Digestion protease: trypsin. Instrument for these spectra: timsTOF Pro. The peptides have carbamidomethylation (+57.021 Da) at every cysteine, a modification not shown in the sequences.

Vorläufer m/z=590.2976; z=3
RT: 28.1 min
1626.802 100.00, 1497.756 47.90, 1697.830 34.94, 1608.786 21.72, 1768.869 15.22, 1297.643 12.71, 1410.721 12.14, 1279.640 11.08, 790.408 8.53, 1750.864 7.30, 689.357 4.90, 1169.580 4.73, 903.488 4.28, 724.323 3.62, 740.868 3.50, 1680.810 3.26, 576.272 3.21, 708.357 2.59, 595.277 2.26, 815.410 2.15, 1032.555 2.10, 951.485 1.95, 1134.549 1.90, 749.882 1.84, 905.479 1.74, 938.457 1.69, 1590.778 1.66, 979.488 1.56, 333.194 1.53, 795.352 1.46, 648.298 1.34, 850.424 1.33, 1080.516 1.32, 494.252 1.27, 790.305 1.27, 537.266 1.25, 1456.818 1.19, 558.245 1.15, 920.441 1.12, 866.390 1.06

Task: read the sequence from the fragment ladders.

Precursor record: m/z 590.2976 | charge 3+ | neutral mass 1767.871 Da.

y ions read from the C-terminal end; the starting point is water plus a proton (19.018):
y2 333.194: +314.176 = tentatively K + W, order unknown
y4 576.272: +243.078 = tentatively D + Q, or E + N, order unknown
y5 689.357: +113.085 = L/I
y6 790.408: +101.051 = T
y7 903.488: +113.080 = L/I
y9 1169.580: +266.092 = tentatively E + H, order unknown
y10 1297.643: +128.063 = Q
y11 1410.721: +113.078 = L/I
y12 1497.756: +87.035 = S
y13 1626.802: +129.046 = E
y14 1697.830: +71.028 = A
MH+ exceeds the last y ion by 71.05, corresponding to A

b ions read from the N-terminal end; the starting point is a proton (1.007):
b ion 866.390: +865.383 = a gap, not read here
b ion 979.488: +113.098 = L/I
b ion 1080.516: +101.028 = T

Together the steps give AAESLQ[266.092]LTL[243.078][314.176], with each open stretch written as its mass. Leu and Ile weigh the same, so both are written L.

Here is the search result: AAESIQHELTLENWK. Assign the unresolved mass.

Gap 266.092 -> HE (266.102)
Gap 243.078 -> EN (243.086)
Gap 314.176 -> WK (314.174)
Total: 1767.879 Da calculated, 1767.871 Da from the precursor.

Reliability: 99%
Peaks accounted for: y13 at 1626.802; y12 at 1497.756; y14 at 1697.830; y13-H2O at 1608.786; precursor at 1768.869; y10 at 1297.643; y11 at 1410.721; y10-H2O at 1279.640; y6 at 790.408; y5 at 689.357; y9 at 1169.580; y7 at 903.488; y12-NH3++ at 740.868; y14-NH3 at 1680.810; y4 at 576.272; a9 at 951.485; b9 at 979.488; y2 at 333.194; b10 at 1080.516; b8 at 866.390